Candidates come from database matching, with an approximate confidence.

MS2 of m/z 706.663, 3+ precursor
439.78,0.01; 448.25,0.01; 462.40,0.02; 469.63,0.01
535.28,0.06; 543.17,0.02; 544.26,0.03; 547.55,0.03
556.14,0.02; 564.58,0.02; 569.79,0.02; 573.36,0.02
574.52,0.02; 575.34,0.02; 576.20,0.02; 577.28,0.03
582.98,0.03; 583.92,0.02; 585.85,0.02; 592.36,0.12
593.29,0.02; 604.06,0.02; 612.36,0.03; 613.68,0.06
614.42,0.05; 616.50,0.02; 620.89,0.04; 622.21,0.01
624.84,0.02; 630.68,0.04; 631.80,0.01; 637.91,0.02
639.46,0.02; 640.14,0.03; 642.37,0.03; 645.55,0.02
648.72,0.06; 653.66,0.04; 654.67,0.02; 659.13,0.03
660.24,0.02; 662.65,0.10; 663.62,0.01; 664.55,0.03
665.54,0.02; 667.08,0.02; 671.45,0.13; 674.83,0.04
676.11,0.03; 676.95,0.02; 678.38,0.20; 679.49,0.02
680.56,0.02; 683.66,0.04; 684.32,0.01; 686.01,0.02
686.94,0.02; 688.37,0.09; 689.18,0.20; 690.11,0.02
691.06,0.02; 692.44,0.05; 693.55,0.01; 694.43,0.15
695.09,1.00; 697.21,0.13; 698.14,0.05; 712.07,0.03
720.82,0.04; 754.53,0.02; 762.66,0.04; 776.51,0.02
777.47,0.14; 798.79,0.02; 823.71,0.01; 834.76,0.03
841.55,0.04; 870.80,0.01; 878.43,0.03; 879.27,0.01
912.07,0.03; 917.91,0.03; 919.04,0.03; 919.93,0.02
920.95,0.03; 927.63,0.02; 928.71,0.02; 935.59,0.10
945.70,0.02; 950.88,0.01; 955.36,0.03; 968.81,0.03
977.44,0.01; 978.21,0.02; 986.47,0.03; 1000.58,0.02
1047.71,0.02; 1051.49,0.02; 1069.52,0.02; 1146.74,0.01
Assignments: y4 (462.40), y7 +VTD (777.47), y9 +GT (935.59), b6 (841.55), b9++ +NNN (592.36), b10++ +G (620.89), b11++ +T (671.45), b17++ (986.47), b5 or y6 (678.38)
Best hit: NDRYEYNNNGTVTDTLTK
Estimated confidence: secure
Alternatives: none close
Chemical formula: C88H136N26O35
Stretches of unproven order: N1-Y6, V12-D14, T15-T17

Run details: Organisms in this study: Bathymodiolus thermophilus and Bathymodiolus azoricus. Recorded for this sample: material: gill tissue. Proteolytic enzyme: trypsin. Fragment m/z values are accurate only to about 0.5.